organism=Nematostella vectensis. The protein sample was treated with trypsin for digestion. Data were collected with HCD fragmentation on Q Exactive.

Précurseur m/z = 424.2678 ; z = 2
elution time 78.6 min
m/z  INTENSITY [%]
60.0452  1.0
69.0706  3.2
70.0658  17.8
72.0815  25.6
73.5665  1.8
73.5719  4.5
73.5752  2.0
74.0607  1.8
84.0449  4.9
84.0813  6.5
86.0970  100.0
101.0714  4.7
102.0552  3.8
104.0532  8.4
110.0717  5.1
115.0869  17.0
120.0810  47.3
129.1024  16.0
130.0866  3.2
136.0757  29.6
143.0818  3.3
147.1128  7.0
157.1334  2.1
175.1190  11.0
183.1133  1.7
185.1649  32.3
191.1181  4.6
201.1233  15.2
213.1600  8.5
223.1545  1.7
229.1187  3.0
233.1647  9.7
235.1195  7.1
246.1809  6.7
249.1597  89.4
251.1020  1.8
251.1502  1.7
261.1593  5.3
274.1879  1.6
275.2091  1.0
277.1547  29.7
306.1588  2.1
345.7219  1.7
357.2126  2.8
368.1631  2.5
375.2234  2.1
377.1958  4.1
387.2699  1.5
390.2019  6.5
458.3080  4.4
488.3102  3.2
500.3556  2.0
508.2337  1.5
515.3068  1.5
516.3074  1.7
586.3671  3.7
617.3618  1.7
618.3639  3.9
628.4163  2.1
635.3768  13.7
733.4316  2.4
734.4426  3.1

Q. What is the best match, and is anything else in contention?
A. IVFIEVK (0.99)

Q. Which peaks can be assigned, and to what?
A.
m/z 72.0815: imm(V)
m/z 84.0449: imm(E-18)
m/z 84.0813: imm(K-17)
m/z 86.0970: imm(L/I)
m/z 102.0552: imm(E)
m/z 120.0810: imm(F)
m/z 129.1024: y1-18
m/z 130.0866: y1-17
m/z 147.1128: y1
m/z 185.1649: a2
m/z 201.1233: int EV-28
m/z 213.1600: b2
m/z 229.1187: int EV
m/z 233.1647: int FI-28
m/z 246.1809: y2
m/z 261.1593: int FI
m/z 357.2126: y3-18
m/z 375.2234: y3
m/z 390.2019: int FIE
m/z 488.3102: y4
m/z 617.3618: y5-18
m/z 635.3768: y5
m/z 734.4426: y6

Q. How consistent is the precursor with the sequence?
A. By calculation the m/z is 424.2680, which means an error of -0.5 ppm.

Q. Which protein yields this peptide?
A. PKD domain-containing protein (NEMVEDRAFT_v1g245806, A7SK47), residues 258 to 264.